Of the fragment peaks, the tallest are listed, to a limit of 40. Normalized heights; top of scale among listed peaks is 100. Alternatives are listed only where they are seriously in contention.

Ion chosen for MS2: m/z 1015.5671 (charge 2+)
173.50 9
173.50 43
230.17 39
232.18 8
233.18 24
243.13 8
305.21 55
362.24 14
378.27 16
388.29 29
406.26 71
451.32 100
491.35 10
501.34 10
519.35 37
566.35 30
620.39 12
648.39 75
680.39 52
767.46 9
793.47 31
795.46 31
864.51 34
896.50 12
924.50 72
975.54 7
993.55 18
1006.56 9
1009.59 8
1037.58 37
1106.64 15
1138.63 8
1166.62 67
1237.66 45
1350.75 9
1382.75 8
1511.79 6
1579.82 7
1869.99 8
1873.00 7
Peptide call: (+304.21)-TLEFELEALNDK(+304.21)
Reliability: 99%
PTMs: a TMTpro tag on the N-terminus and a TMTpro tag on K12
Formula: C79[13C]14H150N16[15N]4O29
Monoisotopic mass: 2029.1229 Da
Matched intensity: 83%
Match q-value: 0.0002
Protein match: Intersectin-1 (Itsn1, Q9WVE9)
Labelled peaks:
m/z 451.32: y1
m/z 566.35: y2
m/z 680.39: y3
m/z 793.47: y4
m/z 864.51: y5
m/z 993.55: y6
m/z 1106.64: y7
m/z 1382.75: y9
m/z 1511.79: y10
m/z 406.26: b1
m/z 519.35: b2
m/z 648.39: b3
m/z 795.46: b4
m/z 924.50: b5
m/z 1037.58: b6
m/z 1166.62: b7
m/z 1237.66: b8
m/z 1350.75: b9
m/z 1579.82: b11
m/z 975.54: y6-H2O
m/z 501.34: b2-H2O
m/z 378.27: a1
m/z 491.35: a2
m/z 620.39: a3
m/z 767.46: a4
m/z 896.50: a5
m/z 1009.59: a6
m/z 1138.63: a7
m/z 1006.56: prec-H2O^2
m/z 243.13: LE internal
m/z 305.21: cleaved tag

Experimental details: The origin of the sample is Rattus norvegicus. The enzyme used for digestion was trypsin. Acquired on Orbitrap Fusion with HCD.